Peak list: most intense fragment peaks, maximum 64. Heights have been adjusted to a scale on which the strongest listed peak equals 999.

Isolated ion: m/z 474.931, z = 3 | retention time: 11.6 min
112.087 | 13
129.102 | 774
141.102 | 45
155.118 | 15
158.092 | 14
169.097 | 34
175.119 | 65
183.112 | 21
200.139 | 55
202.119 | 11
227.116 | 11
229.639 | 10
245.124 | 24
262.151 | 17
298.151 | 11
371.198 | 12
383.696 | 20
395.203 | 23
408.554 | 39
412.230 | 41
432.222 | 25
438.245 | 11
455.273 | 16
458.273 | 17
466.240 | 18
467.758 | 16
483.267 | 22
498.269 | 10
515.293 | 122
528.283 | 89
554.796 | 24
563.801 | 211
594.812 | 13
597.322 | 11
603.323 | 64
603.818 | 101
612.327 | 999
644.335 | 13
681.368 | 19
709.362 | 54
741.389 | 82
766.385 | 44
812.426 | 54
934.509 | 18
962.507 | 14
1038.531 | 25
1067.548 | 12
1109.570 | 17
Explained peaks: y1 +R = 175.119 | y2 +S = 262.151 | y4 +PV = 458.273 | y4++ = 229.639 | y5 +G = 515.293 | y6 +E = 644.335 | y7 +P = 741.389 | y7++ = 371.198 | y8 +A = 812.426 | y10++ +SR = 528.283 | y11++ +A = 563.801 | y12++ +P = 612.327 | y12+++ = 408.554 | b2 +AK = 200.139 | y1-NH3 = 158.092 | y2-NH3 = 245.124 | y5-NH3 = 498.269 | y10-NH3 = 1038.531 | y11-NH3 = 1109.570 | y11-H2O++ = 554.796 | y12-H2O++ = 603.323 | y12-NH3++ = 603.818 | b2-NH3 = 183.112 | int. PA-CO = 141.102 | int. PA = 169.097 | int. PASR = 412.230 | int. PASRA = 483.267 | immonium R-NH3 = 112.087
What it could be:
- AKPASRAPEGPVSR (confidence 99%)
Modifications: none | Explained intensity: 66% | Cleavages seen: 10 of 13

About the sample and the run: Conditions of this sample: run type: standard. Fragmentation type: HCD. Material: synthetic peptides.